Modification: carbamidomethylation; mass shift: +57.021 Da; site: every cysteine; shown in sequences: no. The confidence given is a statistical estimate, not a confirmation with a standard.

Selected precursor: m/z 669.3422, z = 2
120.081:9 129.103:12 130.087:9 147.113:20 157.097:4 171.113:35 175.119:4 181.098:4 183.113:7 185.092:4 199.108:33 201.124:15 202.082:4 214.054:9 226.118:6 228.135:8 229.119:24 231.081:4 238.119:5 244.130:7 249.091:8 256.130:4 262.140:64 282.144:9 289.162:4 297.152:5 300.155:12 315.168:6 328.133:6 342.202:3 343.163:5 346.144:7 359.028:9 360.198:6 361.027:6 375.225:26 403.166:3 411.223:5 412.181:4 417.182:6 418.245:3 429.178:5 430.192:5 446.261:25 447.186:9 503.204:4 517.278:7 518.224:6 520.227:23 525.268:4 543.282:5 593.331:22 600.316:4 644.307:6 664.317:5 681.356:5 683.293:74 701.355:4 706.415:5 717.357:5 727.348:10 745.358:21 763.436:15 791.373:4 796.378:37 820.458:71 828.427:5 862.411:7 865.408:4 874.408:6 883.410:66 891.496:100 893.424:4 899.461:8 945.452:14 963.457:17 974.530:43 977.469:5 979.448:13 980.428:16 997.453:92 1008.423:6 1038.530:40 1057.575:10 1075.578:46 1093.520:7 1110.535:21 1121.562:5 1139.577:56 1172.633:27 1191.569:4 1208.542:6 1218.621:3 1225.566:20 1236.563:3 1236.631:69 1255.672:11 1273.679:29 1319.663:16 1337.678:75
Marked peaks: 147.11 -> y1 | 262.14 -> y2 | 375.23 -> y3 | 446.26 -> y4 | 593.33 -> y5 | 706.42 -> y6 | 763.44 -> y7 | 820.46 -> y8 | 891.50 -> y9 | 1038.53 -> y10 | 1139.58 -> y11 | 1236.63 -> y12 | 199.11 -> b2 | 300.16 -> b3 | 518.22 -> b5 | 745.36 -> b8 | 963.46 -> b10 | 1191.57 -> b12 | 129.10 -> y1-H2O | 130.09 -> y1-NH3 | 244.13 -> y2-H2O | 974.53 -> y10-CH4SO | 1075.58 -> y11-CH4SO | 1121.56 -> y11-H2O | 1172.63 -> y12-CH4SO | 1218.62 -> y12-H2O | 181.10 -> b2-H2O | 282.14 -> b3-H2O | 429.18 -> b4-H2O | 681.36 -> b8-CH4SO | 727.35 -> b8-H2O | 828.43 -> b9-CH4SO | 874.41 -> b9-H2O | 899.46 -> b10-CH4SO | 945.45 -> b10-H2O | 171.11 -> a2 | 717.36 -> a8 | 1337.68 -> p | 201.12 -> int(ID-CO) | 228.14 -> int(GGL) | 229.12 -> int(ID) | 231.08 -> int(TM[Oxidation]-H2O) | 249.09 -> int(TM[Oxidation]) | 328.13 -> int(PTM[Oxidation]-H2O) | 346.14 -> int(PTM[Oxidation]) | 417.18 -> int(PTM[Oxidation]A) | 120.08 -> immonium F
Top hit: TPTM[Oxidation]AGGLFAIDK
Probability: 99%
Could also be: none found
Mods: oxidation on M4
Theoretical neutral mass: 1336.6697 Da
Matched intensity: 62%
Cleavages seen: 12 of 12
Residues the ladder does not order: none

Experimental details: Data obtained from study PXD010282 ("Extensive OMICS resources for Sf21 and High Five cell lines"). The study covers Spodoptera frugiperda and Trichoplusia ni. Sample details: strain: High Five; material: cells; extract: tryptic peptides, high pH reversed-phase prefractionated; method: MaxQuant Andromeda peak list, HCD FTMS. The peptides result from digestion with trypsin. Processing: isotope clusters collapsed and converted to charge 1; other peaks left as measured.